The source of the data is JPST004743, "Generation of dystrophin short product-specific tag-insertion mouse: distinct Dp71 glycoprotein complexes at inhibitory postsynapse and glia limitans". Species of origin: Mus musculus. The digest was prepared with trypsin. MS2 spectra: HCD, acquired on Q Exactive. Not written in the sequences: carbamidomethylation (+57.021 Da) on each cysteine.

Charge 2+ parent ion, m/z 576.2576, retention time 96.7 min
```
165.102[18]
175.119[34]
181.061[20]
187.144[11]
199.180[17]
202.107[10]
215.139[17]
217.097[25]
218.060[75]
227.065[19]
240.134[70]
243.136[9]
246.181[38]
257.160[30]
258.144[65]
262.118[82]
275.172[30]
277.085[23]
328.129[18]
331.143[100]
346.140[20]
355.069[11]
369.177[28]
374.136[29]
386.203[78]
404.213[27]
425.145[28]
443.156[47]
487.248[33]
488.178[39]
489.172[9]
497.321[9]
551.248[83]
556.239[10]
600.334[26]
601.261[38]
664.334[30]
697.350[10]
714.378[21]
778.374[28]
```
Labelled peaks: 275.172 -> y2 +QK; 404.213 -> y3 +E; 551.248 -> y4 +M(+15.99); 664.334 -> y5 +L; 778.374 -> y6 +N; 227.065 -> b2 +(-17.03)-QD; 374.136 -> b3 +F; 488.178 -> b4 +N; 601.261 -> b5 +L; 257.160 -> y2-H2O; 258.144 -> y2-NH3; 386.203 -> y3-H2O; 487.248 -> y4-CH4SO; 600.334 -> y5-CH4SO; 714.378 -> y6-CH4SO; 346.140 -> a3
Peptide candidates:
1. (-17.03)-QDFNLM(+15.99)EQK: near certain
Molecular formula: C49H74N12O18S
Mass error: +3.6 ppm
Matched intensity: 45%
Bonds covered: 6 of 8
Organism: Mus musculus
Order not fixed by the main ion series: Q1-D2, Q8-K9